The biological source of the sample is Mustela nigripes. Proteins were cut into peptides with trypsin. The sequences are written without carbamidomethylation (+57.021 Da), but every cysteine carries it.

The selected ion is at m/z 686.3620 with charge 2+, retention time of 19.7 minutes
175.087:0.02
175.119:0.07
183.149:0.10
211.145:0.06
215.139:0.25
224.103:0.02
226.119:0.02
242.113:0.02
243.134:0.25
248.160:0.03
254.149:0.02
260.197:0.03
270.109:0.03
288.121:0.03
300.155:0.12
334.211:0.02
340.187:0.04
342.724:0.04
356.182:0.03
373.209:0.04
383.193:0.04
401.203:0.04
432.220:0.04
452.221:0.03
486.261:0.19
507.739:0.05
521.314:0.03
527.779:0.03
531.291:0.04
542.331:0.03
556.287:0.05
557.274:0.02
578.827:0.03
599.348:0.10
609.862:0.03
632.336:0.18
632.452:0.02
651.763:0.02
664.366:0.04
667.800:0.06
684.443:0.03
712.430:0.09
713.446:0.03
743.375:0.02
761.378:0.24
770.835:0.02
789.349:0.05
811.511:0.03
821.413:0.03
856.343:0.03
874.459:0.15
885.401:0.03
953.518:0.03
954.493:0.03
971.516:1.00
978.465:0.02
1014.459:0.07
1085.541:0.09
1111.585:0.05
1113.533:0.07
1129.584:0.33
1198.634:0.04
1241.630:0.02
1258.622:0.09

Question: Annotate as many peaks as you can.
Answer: 175.119 y1 +R | 432.220 y3 +QE | 531.291 y4 +V | 632.336 y5 +T | 761.378 y6 +E | 874.459 y7 +L | 971.516 y8 +P | 486.261 y8++ | 1129.584 y10 +GT | 1258.622 y11 +E | 243.134 b2 +IE | 300.155 b3 +G | 401.203 b4 +T | 743.375 y6-H2O | 954.493 y8-NH3 | 527.779 y9-H2O++ | 556.287 y10-H2O++ | 383.193 b4-H2O | 215.139 a2 | 373.209 a4 | 183.149 int(PL-CO) | 211.145 int(PL) | 270.109 int(EGT-H2O) | 288.121 int(EGT) | 340.187 int(PLE)

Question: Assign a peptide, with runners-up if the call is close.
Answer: IEGTPLETVQER - 0.99

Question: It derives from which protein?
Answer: NADH dehydrogenase [ubiquinone] 1 beta subcomplex subunit 3 (LOC101683892, A0A8U0MET2, Mustela putorius), residues 24 to 35; number of other genes with the same peptide: 1.

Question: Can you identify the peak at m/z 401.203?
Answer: The ion b4 gives the peak at m/z 401.203; it corresponds to the first 4 residues (IEGT), charge 1+.